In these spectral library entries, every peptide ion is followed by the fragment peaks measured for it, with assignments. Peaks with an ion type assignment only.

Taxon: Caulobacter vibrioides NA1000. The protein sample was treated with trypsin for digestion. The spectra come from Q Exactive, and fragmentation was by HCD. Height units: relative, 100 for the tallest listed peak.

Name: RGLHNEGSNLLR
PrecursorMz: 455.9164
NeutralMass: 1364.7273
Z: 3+
ms2:
  102.055: 8  # immonium E
  110.072: 100  # immonium H
  175.119: 51  # y1+
  232.640: 53  # b4++
  288.203: 12  # y2+
  289.661: 80  # b5++
  299.219: 7  # a3+
  327.215: 42  # b3+
  354.183: 14  # b6++
  382.692: 8  # b7++
  401.287: 11  # y3+
  436.279: 10  # a4+
  450.242: 13  # p-NH3+++
  464.273: 53  # b4+
  515.329: 10  # y4+
  602.360: 26  # y5+
  659.380: 58  # y6+
  902.460: 11  # y8+
Reliability: 99%

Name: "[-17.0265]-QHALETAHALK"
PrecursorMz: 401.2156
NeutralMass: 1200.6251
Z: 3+
ms2:
  84.045: 15  # a1+
  84.081: 64  # immonium K-NH3
  86.097: 74  # immonium L/I
  101.071: 7  # immonium Q
  102.055: 28  # immonium E
  110.072: 100  # immonium H
  129.102: 53  # y1-H2O+
  130.086: 43  # y1-NH3+
  147.113: 44  # y1+
  157.133: 38  # int(AL-CO)
  181.109: 6  # int(HA-CO)
  185.128: 16  # int(AL)
  209.103: 27  # int(HA)
  215.139: 11  # int(LE-CO)
  221.103: 54  # a2+
  234.650: 23  # y4++
  243.133: 7  # int(LE)
  249.098: 74  # b2+
  260.196: 9  # y2+
  280.140: 6  # int(AHA)
  292.140: 6  # a3+
  320.135: 56  # b3+
  320.692: 6  # y6++
  322.188: 5  # int(HAL)
  331.234: 18  # y3+
  376.208: 8  # y7-H2O++
  381.186: 6  # int(TAHA)
  395.214: 9  # p-H2O+++
  405.224: 12  # a4+
  427.201: 6  # b8-H2O++
  433.219: 20  # b4+
  436.207: 25  # b8++
  441.755: 7  # y8++
  468.294: 18  # y4+
  471.724: 11  # b9++
  477.276: 5  # y9++
  539.330: 10  # y5+
  562.261: 14  # b5+
  640.379: 14  # y6+
  645.297: 13  # b6-H2O+
  716.333: 8  # b7-H2O+
  751.409: 5  # y7-H2O+
  769.419: 13  # y7+
Reliability: 99%